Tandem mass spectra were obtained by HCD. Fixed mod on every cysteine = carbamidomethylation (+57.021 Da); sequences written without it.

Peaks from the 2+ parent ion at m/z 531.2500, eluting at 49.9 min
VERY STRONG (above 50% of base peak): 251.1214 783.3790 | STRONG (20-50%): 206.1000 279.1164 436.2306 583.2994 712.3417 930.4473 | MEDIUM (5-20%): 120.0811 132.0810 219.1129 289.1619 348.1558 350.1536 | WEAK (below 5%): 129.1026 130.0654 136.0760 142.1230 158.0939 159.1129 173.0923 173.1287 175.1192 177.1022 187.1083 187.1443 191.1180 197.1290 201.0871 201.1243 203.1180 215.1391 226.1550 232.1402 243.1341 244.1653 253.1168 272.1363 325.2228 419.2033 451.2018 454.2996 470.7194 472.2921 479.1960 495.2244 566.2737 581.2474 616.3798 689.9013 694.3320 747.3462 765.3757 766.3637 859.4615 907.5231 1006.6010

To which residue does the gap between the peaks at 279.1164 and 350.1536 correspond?
gap=71.0372; residue=alanine (A); residue mass=71.0371

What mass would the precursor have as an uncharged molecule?
The value is 1060.485 Da, the product of (m/z − 1.00728) and 2.

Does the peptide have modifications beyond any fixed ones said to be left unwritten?
None to report.

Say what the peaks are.
120.0811: imm F
158.0939: y1-NH3
173.0923: int(AE-CO)
175.1192: y1
191.1180: int(FA-CO)
201.0871: int(AE)
219.1129: int(FA)
232.1402: y2
251.1214: a2
272.1363: y3-NH3
279.1164: b2
289.1619: y3
348.1558: int(FAE)
350.1536: b3
419.2033: y4-NH3
436.2306: y4
451.2018: a4
479.1960: b4
495.2244: int(FAEF)
566.2737: y5-NH3
583.2994: y5
694.3320: y6-H2O
712.3417: y6
765.3757: y7-H2O
783.3790: y7
930.4473: y8

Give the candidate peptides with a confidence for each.
MFAEFFGGR [0.99]

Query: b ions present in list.
b2, b3 and b4.

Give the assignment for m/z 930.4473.
The peak at m/z 930.4473 comes from y8, that is, the last 8 residues (FAEFFGGR), charge 1+.

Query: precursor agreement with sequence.
Referenced to the computed m/z of 531.2473, the error is +5.1 ppm.